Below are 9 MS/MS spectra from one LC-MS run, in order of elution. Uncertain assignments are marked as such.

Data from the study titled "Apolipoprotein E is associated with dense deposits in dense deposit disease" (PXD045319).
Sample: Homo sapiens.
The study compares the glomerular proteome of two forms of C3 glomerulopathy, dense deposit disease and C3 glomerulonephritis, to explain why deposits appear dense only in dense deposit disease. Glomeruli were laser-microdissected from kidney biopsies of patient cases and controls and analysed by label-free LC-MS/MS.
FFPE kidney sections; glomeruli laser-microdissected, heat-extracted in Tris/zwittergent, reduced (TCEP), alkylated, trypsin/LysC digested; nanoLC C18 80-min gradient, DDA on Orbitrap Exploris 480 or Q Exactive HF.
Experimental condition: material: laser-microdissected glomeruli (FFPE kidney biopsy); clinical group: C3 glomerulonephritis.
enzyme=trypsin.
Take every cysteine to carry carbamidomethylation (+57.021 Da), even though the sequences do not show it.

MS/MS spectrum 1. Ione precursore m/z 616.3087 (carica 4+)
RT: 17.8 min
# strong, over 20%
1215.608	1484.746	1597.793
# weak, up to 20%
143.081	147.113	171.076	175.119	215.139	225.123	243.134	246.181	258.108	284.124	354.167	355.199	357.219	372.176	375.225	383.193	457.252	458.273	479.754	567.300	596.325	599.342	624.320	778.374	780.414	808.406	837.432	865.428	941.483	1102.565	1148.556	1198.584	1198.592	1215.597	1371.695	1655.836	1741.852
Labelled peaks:
y1 175.119
y4 458.273
y9(2+) 479.754
y11 1102.565
y12 1215.608
y14 1371.695
y15 1484.746
y16 1597.793
y18 1741.852
b6 567.300
b7 624.320
b9 808.406
b10 865.428
y9-NH3 941.483
y12-NH3 1198.584
a7 596.325
a9 780.414
a10 837.432
int. GP(ox)-CO 143.081
int. GP(ox) 171.076
int. SGP(ox) 258.108
int. GP(ox)P(ox) 284.124
int. P(ox)P(ox)GV 383.193
Shortlist:
- GARGPQGPSGP(ox)P(ox)GVP(ox)GSP(ox)GSSRP(ox)GLR: favoured, 75%
- something else: outside chance, 25%
Precursor neutral mass: 2461.206 Da

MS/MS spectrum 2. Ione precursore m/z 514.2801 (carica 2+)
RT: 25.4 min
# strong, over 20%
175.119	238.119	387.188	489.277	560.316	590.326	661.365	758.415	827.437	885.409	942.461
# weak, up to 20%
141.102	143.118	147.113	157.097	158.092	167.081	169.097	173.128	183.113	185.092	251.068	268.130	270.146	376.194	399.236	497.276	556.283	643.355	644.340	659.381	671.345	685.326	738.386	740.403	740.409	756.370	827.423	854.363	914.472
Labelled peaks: no ion series assigned
Shortlist: not identified
Precursor neutral mass: 1026.546 Da

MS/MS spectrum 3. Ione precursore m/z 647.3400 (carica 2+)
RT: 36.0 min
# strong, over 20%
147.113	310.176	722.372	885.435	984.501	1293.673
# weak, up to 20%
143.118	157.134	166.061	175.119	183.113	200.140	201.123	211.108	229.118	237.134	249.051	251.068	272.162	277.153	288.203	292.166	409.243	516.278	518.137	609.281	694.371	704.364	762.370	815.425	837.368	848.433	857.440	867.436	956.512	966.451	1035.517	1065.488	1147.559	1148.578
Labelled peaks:
y1 147.113
y2 310.176
y3 409.243
b2 272.162
b5 609.281
b6 722.372
b7 885.435
b8 984.501
b9 1147.559
y2-H2O 292.166
b6-H2O 704.364
a7 857.440
a8 956.512
parent 1293.673
int. SI-H2O 183.113
int. SI 201.123
int. IY 277.153
Shortlist:
- K(me)ESYSIYVYK: probable, 90%
Chemical formula: C62H92N12O18 | Error: +0.1 ppm | Backbone bonds with an ion: 6 of 9 | Precursor neutral mass: 1292.665 Da

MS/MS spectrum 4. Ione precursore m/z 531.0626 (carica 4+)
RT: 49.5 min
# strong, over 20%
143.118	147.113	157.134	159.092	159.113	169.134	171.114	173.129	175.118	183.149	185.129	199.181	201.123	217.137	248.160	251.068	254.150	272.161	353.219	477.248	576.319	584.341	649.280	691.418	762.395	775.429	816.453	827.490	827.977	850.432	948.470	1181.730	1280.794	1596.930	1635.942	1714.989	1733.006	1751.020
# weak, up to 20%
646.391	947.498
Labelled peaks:
y1 147.113
y2 248.160
y10 1181.730
y11 1280.794
y12(2+) 691.418
y14 1596.930
y15(2+) 827.490
y16 1751.020
y16(3+) 584.341
b2 185.129
b3 272.161
y15-H2O 1635.942
y16-H2O 1733.006
b3-H2O 254.150
b4-H2O 353.219
a2 157.134
int. TV-CO 173.129
int. TV 201.123
Shortlist:
- LASVPGSQTVVVK(me)EITIHTK: favoured, 70%
- LASVPGSQTVVVKE(me)ITIHTK: outside chance, 10%
- something else: outside chance, 20%
Positional isomers that this scan does not fully resolve.
Precursor neutral mass: 2120.221 Da

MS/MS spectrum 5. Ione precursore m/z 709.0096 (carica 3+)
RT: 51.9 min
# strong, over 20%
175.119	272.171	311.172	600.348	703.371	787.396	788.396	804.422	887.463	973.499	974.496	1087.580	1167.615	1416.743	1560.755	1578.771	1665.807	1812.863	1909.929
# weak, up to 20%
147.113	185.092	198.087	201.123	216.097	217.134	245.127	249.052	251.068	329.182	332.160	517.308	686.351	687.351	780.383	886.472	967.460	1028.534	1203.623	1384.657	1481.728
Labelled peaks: no ion series assigned
Shortlist: none found
Precursor neutral mass: 2124.007 Da

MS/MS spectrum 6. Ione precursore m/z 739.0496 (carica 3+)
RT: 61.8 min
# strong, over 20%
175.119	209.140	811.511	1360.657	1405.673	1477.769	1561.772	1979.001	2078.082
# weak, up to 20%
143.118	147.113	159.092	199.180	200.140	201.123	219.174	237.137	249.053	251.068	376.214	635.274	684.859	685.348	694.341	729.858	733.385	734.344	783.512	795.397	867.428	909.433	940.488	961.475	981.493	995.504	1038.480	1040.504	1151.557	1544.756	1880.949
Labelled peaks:
y1 175.119
y5 635.274
y6 734.344
y8 961.475
y16(2+) 940.488
y17 1979.001
y18 2078.082
b2 237.137
b12(2+) 684.859
y17-NH3(2+) 981.493
a2 209.140
parent-NH3(3+) 733.385
imm K(ac) 143.118
Shortlist:
- HVVFGKVK(ac)EGMNIVEAMER: outside chance, 25%
- HVVFGK(ac)VKEGMNIVEAMER: outside chance, 10%
- something else: favoured, 65%
Positional isomers that this scan does not fully resolve.
Precursor neutral mass: 2214.127 Da

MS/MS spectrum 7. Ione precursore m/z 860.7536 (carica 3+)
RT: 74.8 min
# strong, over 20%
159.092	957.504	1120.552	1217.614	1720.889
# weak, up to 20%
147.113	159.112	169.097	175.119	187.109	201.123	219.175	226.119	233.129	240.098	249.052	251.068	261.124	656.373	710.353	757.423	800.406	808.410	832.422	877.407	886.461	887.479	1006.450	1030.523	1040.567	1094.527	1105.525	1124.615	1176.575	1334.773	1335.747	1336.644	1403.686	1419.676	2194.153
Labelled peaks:
y1 175.119
y6 656.373
y7 757.423
y8 886.461
y9 957.504
y10 1120.552
y11 1217.614
y12 1403.686
b10 877.407
b11 1006.450
b12 1105.525
b13 1176.575
y20-H2O(2+) 1094.527
int. PY-CO 233.129
int. PY 261.124
imm W 159.092
Shortlist:
- AAGSSGFEAVEVAWPYAETPEALAR picked at isotope +1: probable, 90%
Chemical formula: C116H171N29O38 | Backbone bonds with an ion: 11 of 24 | Precursor neutral mass: 2579.239 Da (M+1 peak)

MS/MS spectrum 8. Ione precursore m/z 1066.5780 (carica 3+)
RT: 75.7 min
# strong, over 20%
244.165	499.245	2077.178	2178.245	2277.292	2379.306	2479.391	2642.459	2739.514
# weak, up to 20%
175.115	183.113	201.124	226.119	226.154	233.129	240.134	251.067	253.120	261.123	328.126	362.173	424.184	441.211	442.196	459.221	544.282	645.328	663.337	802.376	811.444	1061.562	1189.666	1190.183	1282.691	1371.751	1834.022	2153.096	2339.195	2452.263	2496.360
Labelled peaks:
y2 244.165
y17 2077.178
y18 2178.245
y19 2277.292
y20(2+) 1189.666
y21 2479.391
y22 2642.459
y23 2739.514
b2 201.124
b5 459.221
y2-H2O 226.154
b2-H2O 183.113
b3-H2O 240.134
b5-H2O 441.211
b5-NH3 442.196
b8-H2O 802.376
int. PQ 226.119
int. PY-CO 233.129
int. PY 261.123
int. PYT 362.173
int. PYTTVT 663.337
Shortlist:
- LSGSNPYTTVTPQIINSK(ac)WEKVQQLVPK: outside chance, 30%
- something else: favoured, 70%
Precursor neutral mass: 3196.712 Da

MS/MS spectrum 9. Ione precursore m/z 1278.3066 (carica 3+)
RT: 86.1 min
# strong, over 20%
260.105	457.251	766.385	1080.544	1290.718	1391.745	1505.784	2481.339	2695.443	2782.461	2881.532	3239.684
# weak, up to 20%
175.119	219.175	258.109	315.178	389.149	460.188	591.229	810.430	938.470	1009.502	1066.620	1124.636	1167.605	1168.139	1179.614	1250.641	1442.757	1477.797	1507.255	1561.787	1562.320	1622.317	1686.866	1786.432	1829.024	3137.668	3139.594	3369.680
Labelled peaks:
y1 175.119
y4 457.251
y7 766.385
y9 938.470
y10 1009.502
y11 1080.544
y12 1179.614
y13 1250.641
y32(2+) 1686.866
b2 260.105
b3 389.149
b4 460.188
b5 591.229
y30-H2O(2+) 1561.787
Shortlist:
- MQEAMTQEVSDVFSDTTTP(ox)IKLLAVAATAPPDAPNR picked at isotope +1: probable, 85%
- MQEAM(ox)TQEVSDVFSDTTTPIKLLAVAATAPPDAPNR picked at isotope +1: outside chance, 5%
Positional isomers that this scan does not fully resolve.
Chemical formula: C164H267N43O58S2 | Backbone bonds with an ion: 12 of 35 | Precursor neutral mass: 3831.898 Da (M+1 peak)